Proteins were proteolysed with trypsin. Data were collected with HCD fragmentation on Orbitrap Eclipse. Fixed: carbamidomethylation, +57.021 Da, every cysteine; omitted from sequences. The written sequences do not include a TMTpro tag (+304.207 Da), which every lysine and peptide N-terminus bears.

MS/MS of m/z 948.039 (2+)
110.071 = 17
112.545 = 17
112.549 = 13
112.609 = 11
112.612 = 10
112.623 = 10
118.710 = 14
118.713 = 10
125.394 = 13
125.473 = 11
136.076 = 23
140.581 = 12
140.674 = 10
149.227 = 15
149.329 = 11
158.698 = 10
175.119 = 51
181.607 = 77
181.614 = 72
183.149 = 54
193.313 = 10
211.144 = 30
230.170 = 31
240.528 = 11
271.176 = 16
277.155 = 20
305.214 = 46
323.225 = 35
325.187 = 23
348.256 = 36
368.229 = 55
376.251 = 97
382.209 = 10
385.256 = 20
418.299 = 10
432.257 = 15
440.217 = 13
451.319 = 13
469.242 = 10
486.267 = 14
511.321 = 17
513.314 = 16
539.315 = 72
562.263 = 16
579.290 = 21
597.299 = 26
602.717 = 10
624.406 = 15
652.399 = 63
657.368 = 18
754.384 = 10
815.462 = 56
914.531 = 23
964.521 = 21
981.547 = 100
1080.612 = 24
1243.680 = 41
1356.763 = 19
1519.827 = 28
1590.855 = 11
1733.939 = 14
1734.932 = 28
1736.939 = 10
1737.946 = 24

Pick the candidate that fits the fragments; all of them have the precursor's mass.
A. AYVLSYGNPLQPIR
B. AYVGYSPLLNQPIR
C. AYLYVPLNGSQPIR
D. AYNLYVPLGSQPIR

Option C. Tally of matched b and y ions: 7 for A, 7 for B, 14 for C and 8 for D.

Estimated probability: 99%
Peak assignments:
981.55	y9
376.25	b1
539.32	b2
652.40	b3
815.46	b4
368.23	y3-NH3
183.15	int. PL-CO
175.12	y1
305.21	whole tag
1243.68	y11
348.26	a1
211.14	int. PL
1519.83	y13
597.30	int. PLNGSQ
1080.61	y10
325.19	int. PLN
136.08	immonium Y
914.53	b5
964.52	y9-NH3
385.26	y3
277.16	int. YL
1356.76	y12
657.37	y6
511.32	a2
271.18	y2-NH3
513.31	y4
624.41	a3
440.22	int. YLY
1590.86	b12-NH3
382.21	int. PLNG
754.38	y7-NH3
469.24	int. PLNGS